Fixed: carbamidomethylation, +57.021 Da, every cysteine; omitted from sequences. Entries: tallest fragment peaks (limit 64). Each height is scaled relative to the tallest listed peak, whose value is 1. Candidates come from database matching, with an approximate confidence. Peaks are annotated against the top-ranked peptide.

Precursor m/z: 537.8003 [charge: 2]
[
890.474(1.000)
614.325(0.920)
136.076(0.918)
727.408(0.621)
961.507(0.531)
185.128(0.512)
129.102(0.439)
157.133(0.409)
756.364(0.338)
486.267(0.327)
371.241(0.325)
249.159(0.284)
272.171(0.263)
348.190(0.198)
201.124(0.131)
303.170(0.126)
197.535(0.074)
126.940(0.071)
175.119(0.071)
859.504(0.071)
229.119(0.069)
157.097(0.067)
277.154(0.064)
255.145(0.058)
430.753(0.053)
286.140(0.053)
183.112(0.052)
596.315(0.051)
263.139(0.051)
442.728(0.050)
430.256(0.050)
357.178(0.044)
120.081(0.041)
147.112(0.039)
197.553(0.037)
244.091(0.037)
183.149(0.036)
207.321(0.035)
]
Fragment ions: 175.119 y1 | 272.171 y2 | 371.241 y3 | 486.267 y4 | 614.325 y5 | 727.408 y6 | 890.474 y7 | 961.507 y8 | 185.128 b2 | 348.190 b3 | 255.145 y2-NH3 | 596.315 y5-H2O | 157.133 a2 | 244.091 internal QD | 249.159 internal YL-CO | 277.154 internal YL | 357.178 internal LQD | 136.076 imm Y
Putative peptide: IAYLQDVPR (confidence 99%)
Mods: none
Calculated monoisotopic mass: 1073.5869 Da
Mass error: -0.8 ppm
Explained intensity: 78%
Bond coverage: 8 of 8
Precursor neutral mass: 1073.586 Da
Order taken from the database: none

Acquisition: Protease used: trypsin. Fragmentation was carried out by HCD.